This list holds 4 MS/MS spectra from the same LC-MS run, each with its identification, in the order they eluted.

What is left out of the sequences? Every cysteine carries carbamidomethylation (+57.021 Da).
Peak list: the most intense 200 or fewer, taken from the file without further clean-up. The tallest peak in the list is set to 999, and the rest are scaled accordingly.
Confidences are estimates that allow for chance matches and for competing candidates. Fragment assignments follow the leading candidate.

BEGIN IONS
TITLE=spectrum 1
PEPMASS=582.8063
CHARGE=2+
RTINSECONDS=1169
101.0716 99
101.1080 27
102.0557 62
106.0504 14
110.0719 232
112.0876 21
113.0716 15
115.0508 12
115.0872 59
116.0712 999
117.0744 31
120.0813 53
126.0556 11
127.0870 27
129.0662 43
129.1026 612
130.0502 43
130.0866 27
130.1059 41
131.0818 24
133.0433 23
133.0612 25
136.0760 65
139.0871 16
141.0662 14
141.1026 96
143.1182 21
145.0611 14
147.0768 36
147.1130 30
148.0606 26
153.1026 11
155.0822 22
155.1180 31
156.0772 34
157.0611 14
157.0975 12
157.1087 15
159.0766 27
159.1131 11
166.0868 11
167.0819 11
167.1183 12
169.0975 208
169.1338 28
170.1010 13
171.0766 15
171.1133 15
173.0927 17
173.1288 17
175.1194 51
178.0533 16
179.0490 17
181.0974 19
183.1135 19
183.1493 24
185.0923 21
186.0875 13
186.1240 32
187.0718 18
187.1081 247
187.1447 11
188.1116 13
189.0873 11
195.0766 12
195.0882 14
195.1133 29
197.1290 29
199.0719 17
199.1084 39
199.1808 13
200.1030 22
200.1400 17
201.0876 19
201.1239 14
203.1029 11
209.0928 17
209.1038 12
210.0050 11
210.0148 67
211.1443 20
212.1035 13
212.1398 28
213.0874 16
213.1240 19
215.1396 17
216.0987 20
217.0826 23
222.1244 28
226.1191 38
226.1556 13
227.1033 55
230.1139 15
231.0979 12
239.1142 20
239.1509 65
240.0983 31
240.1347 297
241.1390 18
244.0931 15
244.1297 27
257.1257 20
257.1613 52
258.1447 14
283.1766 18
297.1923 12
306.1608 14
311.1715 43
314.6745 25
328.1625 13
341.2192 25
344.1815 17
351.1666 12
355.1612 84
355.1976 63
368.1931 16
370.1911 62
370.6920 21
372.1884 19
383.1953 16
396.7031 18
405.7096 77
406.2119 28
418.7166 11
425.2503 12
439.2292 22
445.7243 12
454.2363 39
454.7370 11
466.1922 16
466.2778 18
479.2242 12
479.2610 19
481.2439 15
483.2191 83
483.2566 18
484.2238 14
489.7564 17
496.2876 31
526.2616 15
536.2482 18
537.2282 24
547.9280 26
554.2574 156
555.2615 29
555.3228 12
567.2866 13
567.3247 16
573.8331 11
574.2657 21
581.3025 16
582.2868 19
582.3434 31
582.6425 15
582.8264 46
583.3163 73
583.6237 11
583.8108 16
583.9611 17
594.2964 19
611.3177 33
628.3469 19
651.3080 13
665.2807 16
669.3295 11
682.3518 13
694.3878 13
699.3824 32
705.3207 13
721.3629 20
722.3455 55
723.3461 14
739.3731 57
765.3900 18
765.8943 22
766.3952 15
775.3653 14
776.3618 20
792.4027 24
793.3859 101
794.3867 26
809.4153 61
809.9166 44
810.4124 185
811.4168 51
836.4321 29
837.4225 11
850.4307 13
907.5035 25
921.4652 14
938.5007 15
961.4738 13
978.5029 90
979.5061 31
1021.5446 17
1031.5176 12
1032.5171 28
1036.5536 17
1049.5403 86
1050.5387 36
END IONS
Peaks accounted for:
- immonium Q, 101.0716
- a1, 101.1080
- immonium E, 102.0557
- y1, 116.0712
- y1 M+1, 117.0744
- y2-H2O, 169.0975
- y2-H2O M+1, 170.1010
- y2, 187.1081
- y2 M+1, 188.1116
- int PE-CO, 199.1084
- int QA, 200.1030
- int PE-H2O, 209.0928
- int QP, 226.1191
- int PE, 227.1033
- b2-H2O, 239.1509
- b2-NH3, 240.1347
- b2-NH3 M+1, 241.1390
- int QQ, 257.1257
- b2, 257.1613
- y3, 258.1447
- b5^2, 306.1608
- int APAA, 311.1715
- int QQA, 328.1625
- int QPE, 355.1612
- y4, 355.1976
- int QAPA, 368.1931
- b6^2, 370.1911
- b6^2 M+1, 370.6920
- b7-H2O^2, 396.7031
- b7^2, 405.7096
- b7^2 M+1, 406.2119
- b8-NH3^2, 445.7243
- b8^2, 454.2363
- b8^2 M+1, 454.7370
- b9-NH3^2, 481.2439
- int QPEQ, 483.2191
- b4, 483.2566
- int QPEQ M+1, 484.2238
- b9^2, 489.7564
- int PEQQA, 554.2574
- int PEQQA M+1, 555.2615
- b5, 611.3177
- int PEQQAP, 651.3080
- y7, 682.3518
- b6-H2O, 721.3629
- b6-NH3, 722.3455
- b6-NH3 M+1, 723.3461
- b6, 739.3731
- b7-H2O, 792.4027
- b7-NH3, 793.3859
- b7-NH3 M+1, 794.3867
- b7, 810.4124
- b7 M+1, 811.4168
- b9-NH3, 961.4738
- b9, 978.5029
- b9 M+1, 979.5061
- a10, 1021.5446
- b10-NH3, 1032.5171
- b10, 1049.5403
- b10 M+1, 1050.5387
Best match: KQPEQQAPAAP (prob. 0.99)
Theoretical neutral mass: 1163.5935 Da
Intensity explained: 51%

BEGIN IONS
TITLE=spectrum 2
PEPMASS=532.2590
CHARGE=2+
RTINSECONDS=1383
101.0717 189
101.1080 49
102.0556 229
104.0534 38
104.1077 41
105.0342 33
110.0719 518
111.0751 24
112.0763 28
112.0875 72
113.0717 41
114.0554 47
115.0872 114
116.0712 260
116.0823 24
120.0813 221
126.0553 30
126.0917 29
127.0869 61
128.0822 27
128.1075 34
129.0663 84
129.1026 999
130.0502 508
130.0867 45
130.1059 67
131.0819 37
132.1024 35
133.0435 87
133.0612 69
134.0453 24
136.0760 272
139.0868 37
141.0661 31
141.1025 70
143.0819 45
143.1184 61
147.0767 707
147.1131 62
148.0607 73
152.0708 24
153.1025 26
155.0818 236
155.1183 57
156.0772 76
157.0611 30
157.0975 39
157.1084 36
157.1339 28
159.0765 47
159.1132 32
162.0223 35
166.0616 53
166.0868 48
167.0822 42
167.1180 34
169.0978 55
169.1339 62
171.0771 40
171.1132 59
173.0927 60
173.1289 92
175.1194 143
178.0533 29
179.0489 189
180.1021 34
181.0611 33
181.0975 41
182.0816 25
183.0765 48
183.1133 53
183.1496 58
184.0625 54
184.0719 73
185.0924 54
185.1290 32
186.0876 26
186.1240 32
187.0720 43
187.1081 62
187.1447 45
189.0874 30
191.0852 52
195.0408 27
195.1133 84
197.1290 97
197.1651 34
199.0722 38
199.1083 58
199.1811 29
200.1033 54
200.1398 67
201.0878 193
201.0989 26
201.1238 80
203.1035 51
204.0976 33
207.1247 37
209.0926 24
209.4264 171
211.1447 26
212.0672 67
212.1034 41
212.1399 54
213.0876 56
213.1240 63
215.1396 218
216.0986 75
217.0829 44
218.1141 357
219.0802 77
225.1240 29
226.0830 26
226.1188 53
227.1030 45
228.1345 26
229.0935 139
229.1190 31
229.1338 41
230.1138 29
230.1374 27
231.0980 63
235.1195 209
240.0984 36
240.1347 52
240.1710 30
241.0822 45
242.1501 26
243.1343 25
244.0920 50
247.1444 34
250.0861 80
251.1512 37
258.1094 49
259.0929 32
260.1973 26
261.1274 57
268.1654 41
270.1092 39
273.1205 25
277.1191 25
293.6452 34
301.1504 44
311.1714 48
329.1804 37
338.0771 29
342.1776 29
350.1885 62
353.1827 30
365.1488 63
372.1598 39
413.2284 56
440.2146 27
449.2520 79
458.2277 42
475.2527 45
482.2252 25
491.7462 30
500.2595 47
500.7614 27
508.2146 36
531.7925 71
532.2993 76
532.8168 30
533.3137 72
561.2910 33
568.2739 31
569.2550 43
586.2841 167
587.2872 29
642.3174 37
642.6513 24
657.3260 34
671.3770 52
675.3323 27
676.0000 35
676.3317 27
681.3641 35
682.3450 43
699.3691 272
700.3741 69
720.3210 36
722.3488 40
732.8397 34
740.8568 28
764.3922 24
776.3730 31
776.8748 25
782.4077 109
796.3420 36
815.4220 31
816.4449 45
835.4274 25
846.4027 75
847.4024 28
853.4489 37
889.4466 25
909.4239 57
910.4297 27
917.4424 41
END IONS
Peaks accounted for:
- immonium Q, 101.0717
- a1, 101.1080
- immonium E, 102.0556
- immonium M, 104.0534
- y1-H2O, 129.0663
- y1-NH3, 130.0502
- y1, 147.0767
- b2-NH3, 183.1133
- y2-H2O, 200.1033
- b2, 200.1398
- y2-NH3, 201.0878
- y2, 218.1141
- b5^2, 293.6452
- y3-CH4SO, 301.1504
- b3-H2O, 311.1714
- b3, 329.1804
- b6^2, 350.1885
- y3, 365.1488
- b4-H2O, 440.2146
- b4, 458.2277
- precursor-CH4SO^2, 500.2595
- precursor-CH4SO^2 M+1, 500.7614
- b5-H2O, 568.2739
- b5-NH3, 569.2550
- b5, 586.2841
- b5 M+1, 587.2872
- a6, 671.3770
- b6-H2O, 681.3641
- b6-NH3, 682.3450
- b6, 699.3691
- b6 M+1, 700.3741
- b7-CH4SO, 782.4077
- b7, 846.4027
- b7 M+1, 847.4024
- b8-CH4SO, 853.4489
- a8, 889.4466
- b8, 917.4424
Best match: KAEEQLM(+15.99)AQ (prob. 0.99)
Theoretical neutral mass: 1062.5016 Da
Intensity explained: 28%

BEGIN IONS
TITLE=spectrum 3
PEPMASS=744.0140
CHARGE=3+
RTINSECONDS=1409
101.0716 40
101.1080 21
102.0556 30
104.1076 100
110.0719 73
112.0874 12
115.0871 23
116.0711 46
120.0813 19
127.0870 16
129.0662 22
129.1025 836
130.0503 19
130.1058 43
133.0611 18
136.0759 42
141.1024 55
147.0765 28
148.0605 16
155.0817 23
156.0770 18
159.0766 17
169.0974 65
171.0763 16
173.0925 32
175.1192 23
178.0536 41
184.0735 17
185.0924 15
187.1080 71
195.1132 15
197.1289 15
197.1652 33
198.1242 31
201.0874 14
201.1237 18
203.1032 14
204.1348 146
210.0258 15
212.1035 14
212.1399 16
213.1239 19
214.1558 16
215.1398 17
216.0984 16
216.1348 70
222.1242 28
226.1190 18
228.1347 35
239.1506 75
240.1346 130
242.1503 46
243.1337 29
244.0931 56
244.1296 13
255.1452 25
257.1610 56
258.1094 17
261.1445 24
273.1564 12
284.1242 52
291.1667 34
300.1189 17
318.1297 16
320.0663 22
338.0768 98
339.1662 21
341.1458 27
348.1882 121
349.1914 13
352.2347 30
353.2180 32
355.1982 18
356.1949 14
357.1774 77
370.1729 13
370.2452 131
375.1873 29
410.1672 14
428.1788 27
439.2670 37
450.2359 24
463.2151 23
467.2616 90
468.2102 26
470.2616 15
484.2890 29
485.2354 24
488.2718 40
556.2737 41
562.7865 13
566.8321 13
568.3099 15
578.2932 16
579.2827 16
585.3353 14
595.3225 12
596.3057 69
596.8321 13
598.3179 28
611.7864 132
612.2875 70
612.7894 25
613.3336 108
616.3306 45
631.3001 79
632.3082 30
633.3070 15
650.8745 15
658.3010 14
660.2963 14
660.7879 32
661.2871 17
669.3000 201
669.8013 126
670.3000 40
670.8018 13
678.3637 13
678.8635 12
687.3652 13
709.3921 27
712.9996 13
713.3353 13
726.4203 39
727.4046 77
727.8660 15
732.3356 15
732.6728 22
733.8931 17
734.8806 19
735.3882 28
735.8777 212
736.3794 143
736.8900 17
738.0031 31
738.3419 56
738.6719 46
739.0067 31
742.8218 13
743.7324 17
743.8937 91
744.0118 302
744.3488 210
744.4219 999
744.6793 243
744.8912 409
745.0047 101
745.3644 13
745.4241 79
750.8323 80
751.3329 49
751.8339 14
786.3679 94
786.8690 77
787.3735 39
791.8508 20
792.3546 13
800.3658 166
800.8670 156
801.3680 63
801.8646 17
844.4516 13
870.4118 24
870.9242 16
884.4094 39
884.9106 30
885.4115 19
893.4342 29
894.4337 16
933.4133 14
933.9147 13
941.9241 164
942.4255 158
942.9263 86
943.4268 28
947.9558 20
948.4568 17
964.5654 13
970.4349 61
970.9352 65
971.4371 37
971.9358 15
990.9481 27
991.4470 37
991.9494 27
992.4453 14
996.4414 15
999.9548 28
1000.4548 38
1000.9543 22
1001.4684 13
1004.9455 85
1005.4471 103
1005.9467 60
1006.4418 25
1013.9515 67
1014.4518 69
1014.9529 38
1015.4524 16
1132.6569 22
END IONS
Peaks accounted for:
- a1, 101.1080
- immonium E, 102.0556
- immonium R-NH3, 112.0874
- immonium Y, 136.0759
- y2-NH3, 187.1080
- y2, 204.1348
- b2-H2O, 240.1346
- int ADG, 244.0931
- y3-H2O, 273.1564
- int PAD, 284.1242
- y3, 291.1667
- int PADG, 341.1458
- y4, 348.1882
- y4 M+1, 349.1914
- y8-NH3^2, 357.1774
- int PADGS, 428.1788
- y5, 463.2151
- int PADGSK, 556.2737
- b9^2, 611.7864
- b9^2 M+1, 612.2875
- b9^2 M+2, 612.7894
- y7, 631.3001
- y7 M+1, 632.3082
- y7 M+2, 633.3070
- y17^3, 658.3010
- b10-H2O^2, 660.2963
- b10-NH3^2, 660.7879
- b10-NH3^2 M+1, 661.2871
- b10^2, 669.3000
- b10^2 M+1, 669.8013
- b10^2 M+2, 670.3000
- b10^2 M+3, 670.8018
- precursor-H2O^3, 738.0031
- precursor-NH3^3, 738.3419
- precursor-NH3^3 M+1, 738.6719
- precursor-NH3^3 M+2, 739.0067
- precursor^3, 744.0118
- precursor^3 M+1, 744.3488
- precursor^3 M+2, 744.6793
- b11^2, 750.8323
- b11^2 M+1, 751.3329
- b11^2 M+2, 751.8339
- b12-NH3^2, 791.8508
- b12-NH3^2 M+1, 792.3546
- b12^2, 800.3658
- b12^2 M+1, 800.8670
- b12^2 M+2, 801.3680
- b12^2 M+3, 801.8646
- b14^2, 884.4094
- b14^2 M+1, 884.9106
- b14^2 M+2, 885.4115
- y9, 893.4342
- y9 M+1, 894.4337
- b15-NH3^2, 933.4133
- b15-NH3^2 M+1, 933.9147
- b15^2, 941.9241
- b15^2 M+1, 942.4255
- b15^2 M+2, 942.9263
- b15^2 M+3, 943.4268
- b16^2, 970.4349
- b16^2 M+1, 970.9352
- b16^2 M+2, 971.4371
- b16^2 M+3, 971.9358
- y10-NH3, 991.4470
- y10-NH3 M+1, 992.4453
- b17-H2O^2, 1004.9455
- b17-H2O^2 M+1, 1005.4471
- b17-H2O^2 M+2, 1005.9467
- b17-H2O^2 M+3, 1006.4418
- b17^2, 1013.9515
- b17^2 M+1, 1014.4518
- b17^2 M+2, 1014.9529
- b17^2 M+3, 1015.4524
Best match: KERYNREMDDYVPADGSKG (prob. 0.90)
Theoretical neutral mass: 2229.0120 Da
Intensity explained: 42%

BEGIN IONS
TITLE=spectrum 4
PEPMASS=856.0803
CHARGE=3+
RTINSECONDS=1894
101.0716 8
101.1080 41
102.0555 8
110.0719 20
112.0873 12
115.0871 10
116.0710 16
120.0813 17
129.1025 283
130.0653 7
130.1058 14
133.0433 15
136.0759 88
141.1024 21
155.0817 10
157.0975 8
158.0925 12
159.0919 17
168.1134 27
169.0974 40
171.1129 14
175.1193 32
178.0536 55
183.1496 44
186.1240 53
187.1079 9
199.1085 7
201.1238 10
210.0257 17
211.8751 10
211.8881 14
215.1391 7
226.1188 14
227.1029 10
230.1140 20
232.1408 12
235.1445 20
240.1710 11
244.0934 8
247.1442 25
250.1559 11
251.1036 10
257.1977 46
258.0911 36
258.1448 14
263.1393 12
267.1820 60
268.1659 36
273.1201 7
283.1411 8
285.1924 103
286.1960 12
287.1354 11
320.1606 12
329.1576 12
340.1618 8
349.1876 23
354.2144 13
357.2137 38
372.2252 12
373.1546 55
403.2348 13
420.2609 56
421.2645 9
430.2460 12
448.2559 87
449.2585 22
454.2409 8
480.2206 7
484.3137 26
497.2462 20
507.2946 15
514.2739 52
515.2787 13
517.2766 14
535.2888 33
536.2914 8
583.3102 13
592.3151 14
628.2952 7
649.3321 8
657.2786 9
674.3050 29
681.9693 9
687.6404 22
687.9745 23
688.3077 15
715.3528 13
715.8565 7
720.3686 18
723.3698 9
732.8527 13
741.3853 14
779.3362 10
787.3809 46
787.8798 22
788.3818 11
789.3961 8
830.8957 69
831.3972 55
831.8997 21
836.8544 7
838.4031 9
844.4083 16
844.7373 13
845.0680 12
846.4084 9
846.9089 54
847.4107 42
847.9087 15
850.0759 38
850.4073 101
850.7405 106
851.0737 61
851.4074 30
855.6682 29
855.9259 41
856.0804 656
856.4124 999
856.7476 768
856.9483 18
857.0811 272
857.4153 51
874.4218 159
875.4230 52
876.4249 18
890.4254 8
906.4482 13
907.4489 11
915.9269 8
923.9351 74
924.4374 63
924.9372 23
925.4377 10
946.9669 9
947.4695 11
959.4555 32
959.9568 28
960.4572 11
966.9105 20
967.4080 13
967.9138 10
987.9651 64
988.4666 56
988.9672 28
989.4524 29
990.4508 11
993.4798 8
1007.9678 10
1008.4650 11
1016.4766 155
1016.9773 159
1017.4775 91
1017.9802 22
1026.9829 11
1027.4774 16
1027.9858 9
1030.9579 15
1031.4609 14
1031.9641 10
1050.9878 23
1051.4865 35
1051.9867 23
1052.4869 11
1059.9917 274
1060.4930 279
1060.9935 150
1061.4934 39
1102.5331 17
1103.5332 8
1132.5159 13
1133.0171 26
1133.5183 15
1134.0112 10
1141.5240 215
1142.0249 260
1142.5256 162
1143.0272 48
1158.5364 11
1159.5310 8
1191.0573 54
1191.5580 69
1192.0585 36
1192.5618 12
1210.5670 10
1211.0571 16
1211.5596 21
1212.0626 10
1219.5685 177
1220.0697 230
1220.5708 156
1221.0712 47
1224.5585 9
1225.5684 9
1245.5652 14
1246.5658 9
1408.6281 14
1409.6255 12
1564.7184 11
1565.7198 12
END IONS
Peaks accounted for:
- a1, 101.1080
- immonium R-NH3, 112.0873
- int GV-CO, 129.1025
- int GV-CO M+1, 130.1058
- immonium C(cam), 133.0433
- immonium Y, 136.0759
- int GV, 157.0975
- y1-NH3, 158.0925
- immonium W, 159.0919
- b2-H2O, 168.1134
- b2-NH3, 169.0974
- y1, 175.1193
- b2, 186.1240
- int SI, 201.1238
- y2, 232.1408
- int VY-CO, 235.1445
- int YS, 251.1036
- a3, 257.1977
- int CP, 258.0911
- int VY, 263.1393
- b3-H2O, 267.1820
- b3-NH3, 268.1659
- int SGGA, 273.1201
- int PAN, 283.1411
- b3, 285.1924
- b3 M+1, 286.1960
- int GVY, 320.1606
- y3-NH3, 329.1576
- int PANG, 340.1618
- a4, 420.2609
- a4 M+1, 421.2645
- b4-H2O, 430.2460
- b4, 448.2559
- b4 M+1, 449.2585
- b10^2, 497.2462
- a5, 507.2946
- y5, 514.2739
- y5 M+1, 515.2787
- b5-H2O, 517.2766
- b5, 535.2888
- b5 M+1, 536.2914
- b6, 592.3151
- b7, 649.3321
- y6-NH3, 657.2786
- y6, 674.3050
- y13^2, 715.3528
- y13^2 M+1, 715.8565
- b8, 720.3686
- b15^2, 732.8527
- b16^2, 789.3961
- y16^2, 830.8957
- y16^2 M+1, 831.3972
- y16^2 M+2, 831.8997
- b17-NH3^2, 838.4031
- b17^2, 846.9089
- b17^2 M+1, 847.4107
- b17^2 M+2, 847.9087
- precursor-H2O^3, 850.0759
- precursor-NH3^3, 850.4073
- precursor-NH3^3 M+1, 850.7405
- precursor-NH3^3 M+2, 851.0737
- precursor-NH3^3 M+3, 851.4074
- precursor^3, 856.0804
- precursor^3 M+1, 856.4124
- precursor^3 M+2, 856.7476
- precursor^3 M+3, 857.0811
- y8, 874.4218
- y8 M+1, 875.4230
- y8 M+2, 876.4249
- b18^2, 890.4254
- b9, 906.4482
- b9 M+1, 907.4489
- y17^2, 923.9351
- y17^2 M+1, 924.4374
- y17^2 M+2, 924.9372
- y17^2 M+3, 925.4377
- b19^2, 946.9669
- b19^2 M+1, 947.4695
- y18^2, 959.4555
- y18^2 M+1, 959.9568
- y18^2 M+2, 960.4572
- y19^2, 987.9651
- y19^2 M+1, 988.4666
- y19^2 M+2, 988.9672
- y9, 989.4524
- y9 M+1, 990.4508
- b10, 993.4798
- y20-NH3^2, 1007.9678
- y20-NH3^2 M+1, 1008.4650
- y20^2, 1016.4766
- y20^2 M+1, 1016.9773
- y20^2 M+2, 1017.4775
- y20^2 M+3, 1017.9802
- b20^2, 1026.9829
- b20^2 M+1, 1027.4774
- b20^2 M+2, 1027.9858
- y21-H2O^2, 1050.9878
- y21-NH3^2, 1051.4865
- y21-NH3^2 M+1, 1051.9867
- y21-NH3^2 M+2, 1052.4869
- y21^2, 1059.9917
- y21^2 M+1, 1060.4930
- y21^2 M+2, 1060.9935
- y21^2 M+3, 1061.4934
- y10, 1102.5331
- y10 M+1, 1103.5332
- y22-H2O^2, 1132.5159
- y22-NH3^2, 1133.0171
- y22-NH3^2 M+1, 1133.5183
- y22-NH3^2 M+2, 1134.0112
- y22^2, 1141.5240
- y22^2 M+1, 1142.0249
- y22^2 M+2, 1142.5256
- y22^2 M+3, 1143.0272
- y23^2, 1191.0573
- y23^2 M+1, 1191.5580
- y23^2 M+2, 1192.0585
- y23^2 M+3, 1192.5618
- y24-H2O^2, 1210.5670
- y24-NH3^2, 1211.0571
- y24-NH3^2 M+1, 1211.5596
- y24-NH3^2 M+2, 1212.0626
- y24^2, 1219.5685
- y24^2 M+1, 1220.0697
- y24^2 M+2, 1220.5708
- y24^2 M+3, 1221.0712
Best match: KGVYSGGAWSGSGNRIDSICPANGR (prob. 0.99)
Theoretical neutral mass: 2565.2143 Da
Intensity explained: 87%

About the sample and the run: The analysed material came from Macrostomum lignano. Footprint, tail tissue or PNA pull-down proteins reduced (DTT), alkylated (iodoacetamide), digested with trypsin, chymotrypsin, V8, LysC or LysN, ZipTip C18 cleanup; nano-HPLC C18 column coupled to Q Exactive. Experimental condition: strain: DV1; material: tail tissue; extract: deglycosylated. The digestion used Lys-N. MS2 spectra: HCD, acquired on Q Exactive.